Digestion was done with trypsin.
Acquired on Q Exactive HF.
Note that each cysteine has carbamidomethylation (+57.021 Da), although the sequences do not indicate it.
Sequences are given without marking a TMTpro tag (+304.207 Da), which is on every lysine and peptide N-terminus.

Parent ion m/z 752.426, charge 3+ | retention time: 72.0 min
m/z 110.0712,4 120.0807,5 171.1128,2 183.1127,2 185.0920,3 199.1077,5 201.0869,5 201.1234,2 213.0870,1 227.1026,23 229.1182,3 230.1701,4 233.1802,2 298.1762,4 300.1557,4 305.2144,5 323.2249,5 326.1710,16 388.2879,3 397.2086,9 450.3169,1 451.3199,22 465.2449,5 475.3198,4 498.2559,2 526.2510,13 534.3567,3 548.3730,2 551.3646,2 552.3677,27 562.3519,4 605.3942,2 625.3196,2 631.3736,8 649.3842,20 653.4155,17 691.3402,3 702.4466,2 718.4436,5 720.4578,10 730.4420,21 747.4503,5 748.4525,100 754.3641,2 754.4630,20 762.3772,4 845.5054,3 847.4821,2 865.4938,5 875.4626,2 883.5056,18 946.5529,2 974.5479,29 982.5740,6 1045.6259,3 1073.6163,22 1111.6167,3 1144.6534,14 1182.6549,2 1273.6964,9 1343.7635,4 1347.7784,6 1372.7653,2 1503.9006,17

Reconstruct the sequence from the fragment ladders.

The neutral mass is 2254.256 Da for the 3+ precursor at m/z 752.426.

Reading from the C-terminal end, the y series starts at water plus a proton (19.018):
y1 451.3199: +432.3021 = K(+304.21)
y2 552.3677: +101.0478 = T
y3 653.4155: +101.0478 = T
y4 754.4630: +101.0475 = T
y5 883.5056: +129.0426 = E
y6 982.5740: +99.0684 = V
y7 1111.6167: +129.0427 = E
y8 1182.6549: +71.0382 = A
Between the last y ion and the whole peptide (MH+): 1072.61 = a gap that this step does not resolve

b series, N-terminal residue first, counted from a proton (1.007):
b2 475.3198: +474.3125 = perhaps A + V, or G + L/I, after taking off the terminal +304.21 (order unknown)
b3 562.3519: +87.0321 = S
b4 649.3842: +87.0323 = S
b5 748.4525: +99.0683 = V
b6 845.5054: +97.0529 = P
b7 974.5479: +129.0425 = E
b8 1073.6163: +99.0684 = V
b9 1144.6534: +71.0371 = A
b10 1273.6964: +129.0430 = E
b11 1372.7653: +99.0689 = V

So far the sequence reads [gap 474.3125]SSVPEVAEVETTTK, with masses in place of the unread parts.

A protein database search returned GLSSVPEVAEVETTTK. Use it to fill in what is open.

The gap of 474.3125 is (+304.21)-GL, calculated 474.313.
Total: 2254.255 Da calculated, 2254.256 Da from the precursor.

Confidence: 99%
Fragment annotation:
m/z 171.11: int. VA
m/z 183.11: int. LS-H2O
m/z 199.11: int. PE-CO
m/z 201.09: int. AE
m/z 201.12: int. LS
m/z 227.10: int. PE
m/z 229.12: int. EV
m/z 300.16: int. EVA
m/z 305.21: whole tag
m/z 326.17: int. VPE
m/z 397.21: int. PEVA
m/z 451.32: y(1)
m/z 475.32: b(2)
m/z 526.25: int. PEVAE
m/z 534.36: a(3)
m/z 552.37: y(2)
m/z 562.35: b(3)
m/z 625.32: int. PEVAEV
m/z 631.37: b(4)-H2O
m/z 649.38: b(4)
m/z 653.42: y(3)
m/z 720.46: a(5)
m/z 730.44: b(5)-H2O
m/z 748.45: b(5)
m/z 754.46: y(4)
m/z 845.51: b(6)
m/z 865.49: y(5)-H2O
m/z 883.51: y(5)
m/z 946.55: a(7)
m/z 974.55: b(7)
m/z 982.57: y(6)
m/z 1045.63: a(8)
m/z 1073.62: b(8)
m/z 1111.62: y(7)
m/z 1144.65: b(9)
m/z 1182.65: y(8)
m/z 1273.70: b(10)
m/z 1372.77: b(11)